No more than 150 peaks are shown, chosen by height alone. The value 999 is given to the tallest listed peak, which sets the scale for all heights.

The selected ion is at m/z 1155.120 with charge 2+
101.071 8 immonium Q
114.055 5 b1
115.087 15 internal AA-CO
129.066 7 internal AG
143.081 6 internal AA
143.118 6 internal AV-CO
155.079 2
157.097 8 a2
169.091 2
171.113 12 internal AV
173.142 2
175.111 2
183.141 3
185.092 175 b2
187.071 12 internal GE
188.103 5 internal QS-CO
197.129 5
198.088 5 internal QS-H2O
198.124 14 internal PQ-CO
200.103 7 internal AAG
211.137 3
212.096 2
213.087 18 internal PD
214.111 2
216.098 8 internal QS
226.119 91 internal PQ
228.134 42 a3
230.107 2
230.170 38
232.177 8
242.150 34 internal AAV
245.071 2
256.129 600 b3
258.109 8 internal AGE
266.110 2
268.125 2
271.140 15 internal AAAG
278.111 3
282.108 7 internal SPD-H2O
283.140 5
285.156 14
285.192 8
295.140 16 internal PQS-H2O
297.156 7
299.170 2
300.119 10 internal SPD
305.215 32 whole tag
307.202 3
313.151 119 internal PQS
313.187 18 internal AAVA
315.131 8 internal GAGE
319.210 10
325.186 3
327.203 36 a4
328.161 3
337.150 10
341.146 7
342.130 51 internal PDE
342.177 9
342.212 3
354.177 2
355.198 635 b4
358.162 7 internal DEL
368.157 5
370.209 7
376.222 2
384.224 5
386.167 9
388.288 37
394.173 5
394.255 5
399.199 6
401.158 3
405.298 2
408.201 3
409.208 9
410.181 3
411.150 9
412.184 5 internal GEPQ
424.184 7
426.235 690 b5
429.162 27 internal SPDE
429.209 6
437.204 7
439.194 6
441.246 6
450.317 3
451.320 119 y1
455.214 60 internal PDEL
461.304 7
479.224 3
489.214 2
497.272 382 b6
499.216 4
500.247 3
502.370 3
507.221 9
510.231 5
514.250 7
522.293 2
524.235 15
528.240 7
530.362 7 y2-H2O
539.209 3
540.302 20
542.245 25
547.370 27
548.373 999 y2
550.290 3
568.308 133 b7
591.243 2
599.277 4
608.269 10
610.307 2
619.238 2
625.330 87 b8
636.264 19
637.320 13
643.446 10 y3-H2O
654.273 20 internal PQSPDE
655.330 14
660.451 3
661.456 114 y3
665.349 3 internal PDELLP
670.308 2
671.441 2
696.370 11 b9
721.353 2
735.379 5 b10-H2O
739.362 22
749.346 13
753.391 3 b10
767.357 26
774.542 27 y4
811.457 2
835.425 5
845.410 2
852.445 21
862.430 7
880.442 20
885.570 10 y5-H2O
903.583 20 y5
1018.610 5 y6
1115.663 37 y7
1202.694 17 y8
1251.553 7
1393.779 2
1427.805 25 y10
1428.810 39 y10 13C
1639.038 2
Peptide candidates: {"(ac)-AAAVAAAGAGEPQSPDELLPK(tmtpro)": 0.99}
Bond coverage: 19 of 20
Source protein: Mitochondrial import receptor subunit TOM22 homolog (TOMM22, Q9NS69)
Organism: Homo sapiens
Stretches of unproven order: P12-Q13

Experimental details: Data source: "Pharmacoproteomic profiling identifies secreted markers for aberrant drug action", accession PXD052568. The sample derives from Homo sapiens. Conditions of this sample: strain: HepaRG. Proteolysis: trypsin.